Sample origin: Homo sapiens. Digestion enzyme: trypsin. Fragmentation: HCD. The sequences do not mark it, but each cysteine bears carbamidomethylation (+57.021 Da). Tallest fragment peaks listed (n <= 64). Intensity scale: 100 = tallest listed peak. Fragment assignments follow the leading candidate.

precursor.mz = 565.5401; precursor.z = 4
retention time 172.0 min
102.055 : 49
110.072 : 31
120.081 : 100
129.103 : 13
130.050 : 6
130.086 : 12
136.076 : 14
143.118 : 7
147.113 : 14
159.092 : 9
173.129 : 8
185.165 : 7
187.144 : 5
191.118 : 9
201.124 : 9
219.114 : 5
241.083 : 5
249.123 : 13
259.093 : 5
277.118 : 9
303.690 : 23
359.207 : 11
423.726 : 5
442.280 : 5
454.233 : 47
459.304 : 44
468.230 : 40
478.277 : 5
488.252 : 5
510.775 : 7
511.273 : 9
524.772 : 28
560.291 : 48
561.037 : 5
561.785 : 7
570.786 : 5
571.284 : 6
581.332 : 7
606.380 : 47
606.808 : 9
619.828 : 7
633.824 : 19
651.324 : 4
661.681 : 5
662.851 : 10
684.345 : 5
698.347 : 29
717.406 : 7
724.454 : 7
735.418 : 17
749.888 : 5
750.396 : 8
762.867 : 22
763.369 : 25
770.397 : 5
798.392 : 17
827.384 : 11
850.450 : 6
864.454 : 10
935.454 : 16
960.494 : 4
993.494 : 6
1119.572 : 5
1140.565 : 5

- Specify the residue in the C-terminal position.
  Lysine (K).

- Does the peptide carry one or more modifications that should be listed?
  None to report.

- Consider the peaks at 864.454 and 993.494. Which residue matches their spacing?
  The peaks are 129.040 apart, matching glutamate (E) with residue mass 129.043.

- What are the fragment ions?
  [(147.113, "y1 +K"), (459.304, "y4 +GRV"), (606.380, "y5 +F"), (303.690, "y5²⁺"), (735.418, "y6 +E"), (864.454, "y7 +E"), (993.494, "y8 +E"), (1140.565, "y9 +F"), (570.786, "y9²⁺"), (662.851, "y11²⁺ +LA"), (661.681, "y16³⁺"), (277.118, "b2 +FE"), (651.324, "b5 +ARF"), (798.392, "b6 +F"), (935.454, "b7 +H"), (468.230, "b7²⁺"), (524.772, "b8²⁺ +L"), (1119.572, "b9 +A"), (560.291, "b9²⁺"), (633.824, "b10²⁺ +F"), (698.347, "b11²⁺ +E"), (762.867, "b12²⁺ +E"), (827.384, "b13²⁺ +E"), (129.103, "y1-H2O"), (130.086, "y1-NH3"), (442.280, "y4-NH3"), (717.406, "y6-H2O"), (359.207, "y6-H2O²⁺"), (423.726, "y7-H2O²⁺"), (488.252, "y8-H2O²⁺"), (561.785, "y9-H2O²⁺"), (249.123, "a2"), (770.397, "a6"), (561.037, "precursor-H2O⁴⁺"), (191.118, "int AF-CO"), (219.114, "int AF"), (241.083, "int EE-H2O"), (259.093, "int EE"), (102.055, "immonium E"), (110.072, "immonium H"), (120.081, "immonium F"), (571.284, "y9²⁺+i"), (763.369, "b12²⁺+i")]

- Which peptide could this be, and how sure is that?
  FEARFFHLAFEEEFGRVK
Est. probability: 99%